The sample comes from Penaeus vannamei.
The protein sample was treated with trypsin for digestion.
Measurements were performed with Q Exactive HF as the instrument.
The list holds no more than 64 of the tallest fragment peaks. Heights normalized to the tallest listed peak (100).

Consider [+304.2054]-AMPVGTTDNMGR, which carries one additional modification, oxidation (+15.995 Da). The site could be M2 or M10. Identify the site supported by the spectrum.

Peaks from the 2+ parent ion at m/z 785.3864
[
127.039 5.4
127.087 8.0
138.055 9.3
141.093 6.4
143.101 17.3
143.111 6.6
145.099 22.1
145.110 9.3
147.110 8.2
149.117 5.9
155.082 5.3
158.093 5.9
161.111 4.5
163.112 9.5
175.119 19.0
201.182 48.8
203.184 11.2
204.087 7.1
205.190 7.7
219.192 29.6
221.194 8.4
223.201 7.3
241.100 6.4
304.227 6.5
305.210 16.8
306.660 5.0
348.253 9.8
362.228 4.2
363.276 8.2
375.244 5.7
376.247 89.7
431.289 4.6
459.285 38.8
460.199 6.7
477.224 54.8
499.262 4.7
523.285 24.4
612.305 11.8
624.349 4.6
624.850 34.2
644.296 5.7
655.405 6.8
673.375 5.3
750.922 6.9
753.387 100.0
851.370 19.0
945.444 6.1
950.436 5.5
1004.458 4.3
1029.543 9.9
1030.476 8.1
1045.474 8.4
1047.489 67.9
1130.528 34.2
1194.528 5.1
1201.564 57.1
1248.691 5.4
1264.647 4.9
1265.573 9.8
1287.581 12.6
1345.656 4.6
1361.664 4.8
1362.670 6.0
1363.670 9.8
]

Modification at M2 explains y4 at 477.224, b2 at 523.285 and y10 at 1047.489; modification at M10 does not. Site assignment: M2 ([+304.2054]-AM[+15.9949]PVGTTDNMGR).

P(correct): 0.99
Peak labels:
158.093: y1-17
175.119: y1
348.253: a1
376.247: b1
459.285: b2-64
460.199: y4-17
477.224: y4
523.285: b2
655.405: b4-64
753.387: p-64^2
851.370: y8
950.436: y9
1047.489: y10
1130.528: y11-64
1194.528: y11